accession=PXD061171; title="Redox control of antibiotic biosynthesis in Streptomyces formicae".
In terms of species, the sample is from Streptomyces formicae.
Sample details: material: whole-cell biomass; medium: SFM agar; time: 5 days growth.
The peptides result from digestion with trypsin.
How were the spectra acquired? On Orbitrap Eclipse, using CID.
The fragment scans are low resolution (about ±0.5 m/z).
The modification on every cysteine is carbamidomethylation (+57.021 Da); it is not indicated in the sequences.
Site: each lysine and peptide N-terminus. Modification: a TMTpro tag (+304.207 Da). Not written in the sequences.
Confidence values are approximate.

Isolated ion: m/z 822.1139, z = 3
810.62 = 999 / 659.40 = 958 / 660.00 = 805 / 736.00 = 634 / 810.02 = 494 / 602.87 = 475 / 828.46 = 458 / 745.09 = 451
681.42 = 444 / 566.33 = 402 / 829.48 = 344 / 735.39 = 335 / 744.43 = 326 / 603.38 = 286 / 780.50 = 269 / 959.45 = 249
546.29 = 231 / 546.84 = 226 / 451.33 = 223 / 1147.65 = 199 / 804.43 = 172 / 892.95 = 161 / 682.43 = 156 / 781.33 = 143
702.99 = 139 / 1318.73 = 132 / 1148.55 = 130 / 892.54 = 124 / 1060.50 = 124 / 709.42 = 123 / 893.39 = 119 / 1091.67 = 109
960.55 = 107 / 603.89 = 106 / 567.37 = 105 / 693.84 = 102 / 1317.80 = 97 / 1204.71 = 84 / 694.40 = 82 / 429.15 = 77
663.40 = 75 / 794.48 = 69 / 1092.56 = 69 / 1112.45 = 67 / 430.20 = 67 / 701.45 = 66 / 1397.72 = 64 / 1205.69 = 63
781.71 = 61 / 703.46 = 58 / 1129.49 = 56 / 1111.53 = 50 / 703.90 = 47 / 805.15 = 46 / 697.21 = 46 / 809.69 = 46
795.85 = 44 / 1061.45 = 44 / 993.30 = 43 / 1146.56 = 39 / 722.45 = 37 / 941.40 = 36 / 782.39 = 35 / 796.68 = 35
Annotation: 451.33 y(1); 566.33 y(2); 681.42 y(3); 828.46 y(4); 959.45 y(5); 1060.50 y(6); 1147.65 y(7); 794.48 y(11)++; 709.42 b(4); 780.50 b(5); 1091.67 b(8); 546.29 b(8)++; 1204.71 b(9); 602.87 b(9)++; 1317.80 b(10); 659.40 b(10)++; 702.99 b(11)++; 892.95 b(14)++; 663.40 y(3)-H2O; 1129.49 y(7)-H2O; 693.84 b(11)-H2O++; 744.43 b(12)-H2O++; 810.02 b(13)-H2O++; 567.37 y(2) isotope; 682.43 y(3) isotope; 781.33 b(5) isotope; 960.55 y(5) isotope; 1061.45 y(6) isotope; 1092.56 b(8) isotope; 1148.55 y(7) isotope; 1205.69 b(9) isotope
Ranked matches:
  YAGLAPDVLISTMFDDK: confident, 99%
Chemical formula: C100[13C]14H180N20[15N]4O33S
Monoisotopic mass: 2463.3216 Da
Explained intensity: 54%
Bonds covered: 12 of 16
From protein: Desferrioxamine E transporter (KY5_2920, A0A291Q8Q3)
Protein positions: 132-148
Protein's organism: Streptomyces formicae
Residues the ladder does not order: Y1-L4, D7-V8